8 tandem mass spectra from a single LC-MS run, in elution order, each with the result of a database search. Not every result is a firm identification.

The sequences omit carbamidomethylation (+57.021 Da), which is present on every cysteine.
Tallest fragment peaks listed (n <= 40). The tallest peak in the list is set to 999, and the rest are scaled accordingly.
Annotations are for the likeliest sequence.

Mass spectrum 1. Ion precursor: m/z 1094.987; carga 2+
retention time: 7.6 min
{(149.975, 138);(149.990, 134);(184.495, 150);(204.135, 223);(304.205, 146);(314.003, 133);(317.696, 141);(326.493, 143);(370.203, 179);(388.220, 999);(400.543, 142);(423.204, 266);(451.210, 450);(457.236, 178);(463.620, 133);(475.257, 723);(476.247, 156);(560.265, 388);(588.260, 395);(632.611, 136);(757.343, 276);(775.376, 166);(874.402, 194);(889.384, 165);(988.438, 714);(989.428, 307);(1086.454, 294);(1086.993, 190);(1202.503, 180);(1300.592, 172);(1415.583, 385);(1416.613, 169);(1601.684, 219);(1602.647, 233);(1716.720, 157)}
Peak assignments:
388.220 → y4
475.257 → y5
988.438 → b10
451.210 → b5
588.260 → b6
1415.583 → b14
757.343 → y8-NH3
204.135 → y2
1601.684 → y16
874.402 → b9
370.203 → y4-H2O
457.236 → y5-H2O
1300.592 → b13
889.384 → y9
Best match: GGQAHHGTQNPSQDQGNSPSGK
Certainty: 0.90

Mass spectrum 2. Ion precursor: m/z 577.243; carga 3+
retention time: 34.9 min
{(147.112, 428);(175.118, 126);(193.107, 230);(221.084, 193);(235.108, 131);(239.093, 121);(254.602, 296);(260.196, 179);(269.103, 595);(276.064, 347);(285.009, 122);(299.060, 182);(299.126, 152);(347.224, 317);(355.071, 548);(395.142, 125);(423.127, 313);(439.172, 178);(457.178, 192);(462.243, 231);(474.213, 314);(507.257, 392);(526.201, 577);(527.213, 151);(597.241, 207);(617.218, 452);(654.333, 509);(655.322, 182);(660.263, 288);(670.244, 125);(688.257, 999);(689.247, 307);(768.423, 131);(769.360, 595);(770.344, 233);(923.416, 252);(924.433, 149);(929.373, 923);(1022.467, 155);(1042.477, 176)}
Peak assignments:
688.257 → b6
929.373 → y7
769.360 → y6
269.103 → b2
654.333 → y5
617.218 → b5
147.112 → y1
507.257 → y4
276.064 → internal CD
347.224 → y3
457.178 → b4
260.196 → y2
439.172 → b4-H2O
1042.477 → y8
670.244 → b6-H2O
Best match: HMSTCALCDFCSLK
Certainty: 0.99

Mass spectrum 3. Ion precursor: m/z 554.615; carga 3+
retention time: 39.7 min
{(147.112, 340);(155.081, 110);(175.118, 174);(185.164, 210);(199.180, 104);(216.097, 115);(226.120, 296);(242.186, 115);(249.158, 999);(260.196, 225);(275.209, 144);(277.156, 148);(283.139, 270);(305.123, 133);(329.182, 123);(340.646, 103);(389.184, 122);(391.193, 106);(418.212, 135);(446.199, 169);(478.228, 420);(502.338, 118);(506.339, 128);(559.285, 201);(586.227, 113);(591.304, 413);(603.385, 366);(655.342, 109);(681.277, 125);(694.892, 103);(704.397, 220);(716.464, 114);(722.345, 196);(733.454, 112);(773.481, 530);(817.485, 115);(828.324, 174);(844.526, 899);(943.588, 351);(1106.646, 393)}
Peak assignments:
478.228 → y4
591.304 → y5
704.397 → y6
175.118 → y1
828.324 → b7-NH3
305.123 → b5-H2O²⁺
681.277 → b6-NH3
817.485 → y7
391.193 → y3
340.646 → b6-H2O²⁺
Best match: QVM(ox)DHAFLLLSSER
Certainty: 0.90

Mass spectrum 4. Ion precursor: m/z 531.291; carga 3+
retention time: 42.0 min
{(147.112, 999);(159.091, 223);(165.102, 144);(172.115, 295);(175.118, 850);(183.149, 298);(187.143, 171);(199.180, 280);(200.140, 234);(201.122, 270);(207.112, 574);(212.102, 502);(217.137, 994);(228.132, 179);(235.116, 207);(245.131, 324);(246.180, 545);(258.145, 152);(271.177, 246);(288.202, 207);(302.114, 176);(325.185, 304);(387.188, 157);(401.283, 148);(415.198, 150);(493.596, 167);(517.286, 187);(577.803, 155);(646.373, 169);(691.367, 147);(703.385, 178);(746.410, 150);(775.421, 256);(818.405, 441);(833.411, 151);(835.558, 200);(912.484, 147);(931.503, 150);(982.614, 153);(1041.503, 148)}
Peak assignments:
147.112 → y1
246.180 → y2
325.185 → b3
183.149 → a2
775.421 → y7
646.373 → y6
493.596 → y13³⁺
577.803 → y10²⁺
691.367 → y12²⁺
Best match: LPNLLEHESLAEVK
Certainty: 0.90

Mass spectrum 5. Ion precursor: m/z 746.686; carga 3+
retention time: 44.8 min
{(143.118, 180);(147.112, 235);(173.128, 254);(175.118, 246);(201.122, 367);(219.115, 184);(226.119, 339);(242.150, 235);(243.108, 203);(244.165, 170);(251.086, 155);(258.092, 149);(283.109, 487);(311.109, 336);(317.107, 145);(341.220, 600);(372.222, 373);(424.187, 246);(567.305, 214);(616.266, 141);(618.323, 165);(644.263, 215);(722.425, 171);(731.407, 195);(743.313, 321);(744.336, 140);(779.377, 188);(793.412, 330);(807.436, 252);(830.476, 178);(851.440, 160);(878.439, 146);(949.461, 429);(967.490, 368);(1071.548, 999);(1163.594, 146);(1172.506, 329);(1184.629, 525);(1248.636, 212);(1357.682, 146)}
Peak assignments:
341.220 → y3
201.122 → b2
793.412 → y7
1172.506 → b11
173.128 → a2
147.112 → y1
567.305 → y5
244.165 → y2
1163.594 → y10
Best match: SLATLCDGPCPCLPEPEPPK
Certainty: 0.90

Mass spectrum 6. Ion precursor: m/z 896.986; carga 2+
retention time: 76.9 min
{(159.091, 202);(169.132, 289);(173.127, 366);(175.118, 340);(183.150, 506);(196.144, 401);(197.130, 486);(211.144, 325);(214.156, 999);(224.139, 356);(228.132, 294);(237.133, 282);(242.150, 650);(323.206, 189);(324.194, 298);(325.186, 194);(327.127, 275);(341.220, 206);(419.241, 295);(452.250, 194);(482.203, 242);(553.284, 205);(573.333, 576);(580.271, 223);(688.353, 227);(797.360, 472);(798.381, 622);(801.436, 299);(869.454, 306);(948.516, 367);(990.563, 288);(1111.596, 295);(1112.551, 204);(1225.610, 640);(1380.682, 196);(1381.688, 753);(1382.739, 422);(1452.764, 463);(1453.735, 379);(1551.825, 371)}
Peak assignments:
214.156 → a2
1381.688 → y12
242.150 → b2
1225.610 → y10
573.333 → y5
1452.764 → y13
1551.825 → y14
948.516 → y8
224.139 → b2-H2O
175.118 → y1
801.436 → y7
324.194 → b3-NH3
1111.596 → y9
228.132 → internal VAG
688.353 → y6
341.220 → b3
452.250 → b5-NH3
323.206 → b3-H2O
Best match: QIVAGVNYFLDVELGR
Certainty: 0.99

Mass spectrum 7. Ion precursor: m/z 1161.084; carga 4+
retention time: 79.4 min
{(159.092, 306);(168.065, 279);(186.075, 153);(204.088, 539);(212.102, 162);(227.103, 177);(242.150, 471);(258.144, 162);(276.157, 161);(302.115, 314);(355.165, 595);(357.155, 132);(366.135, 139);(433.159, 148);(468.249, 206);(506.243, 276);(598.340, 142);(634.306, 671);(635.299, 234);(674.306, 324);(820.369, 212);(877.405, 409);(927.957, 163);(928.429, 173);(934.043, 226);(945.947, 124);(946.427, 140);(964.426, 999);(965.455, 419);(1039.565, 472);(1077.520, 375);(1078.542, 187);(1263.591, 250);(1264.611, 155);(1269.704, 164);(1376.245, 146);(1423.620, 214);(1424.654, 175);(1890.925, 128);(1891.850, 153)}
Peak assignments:
964.426 → y9
634.306 → y6
1039.565 → b18²⁺
242.150 → b2
877.405 → y8
1077.520 → y10
159.092 → immonium W
506.243 → y4
1263.591 → y11
934.043 → b16²⁺
1423.620 → y12
820.369 → y7
468.249 → internal LQPE
227.103 → internal PE
1269.704 → b11
258.144 → y2-H2O
212.102 → internal PN
276.157 → y2
433.159 → internal PGMM(ox)
1376.245 → b24²⁺
946.427 → y9-H2O
945.947 → y16²⁺
Best match: LQKPLTFNDLVKPVCLPNPGMM(ox)LQPEQLCWISGWGATEEK
Certainty: 0.45
Could also be: LQKPLTFNDLVKPVCLPNPGM(ox)MLQPEQLCWISGWGATEEK [0.40]
The fragments leave the site open.

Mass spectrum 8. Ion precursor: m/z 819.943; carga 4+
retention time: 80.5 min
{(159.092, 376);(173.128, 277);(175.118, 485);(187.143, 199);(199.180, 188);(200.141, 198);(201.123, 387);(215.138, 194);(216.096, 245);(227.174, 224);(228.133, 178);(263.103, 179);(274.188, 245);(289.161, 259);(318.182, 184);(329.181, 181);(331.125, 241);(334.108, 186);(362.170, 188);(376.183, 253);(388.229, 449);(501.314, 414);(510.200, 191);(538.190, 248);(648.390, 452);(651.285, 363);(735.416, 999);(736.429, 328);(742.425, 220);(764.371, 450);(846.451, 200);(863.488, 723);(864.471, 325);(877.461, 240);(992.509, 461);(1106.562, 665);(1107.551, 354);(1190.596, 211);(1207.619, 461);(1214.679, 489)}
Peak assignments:
1214.679 → y10
331.125 → b3
187.143 → y3²⁺
Best match: DSQIADILSTSGTVVTITIM(ox)PAFIFEHIIK
Certainty: 0.60
Apparently also in the isolation window: DAM(ox)GFLLLFDLTNEQSFLNVR, 3+, precursor 820.42. Ions: y1 175.118, y2 274.188, b3 334.108, y3 388.229, y4 501.314, b6 651.285, y6 735.416, y9 1106.562

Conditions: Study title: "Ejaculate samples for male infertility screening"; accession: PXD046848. The analysed material came from Homo sapiens. The sample: material: seminal plasma; clinical group: healthy normozoospermic fertile. Digestion: trypsin. The experiment used Q Exactive HF as its mass spectrometer.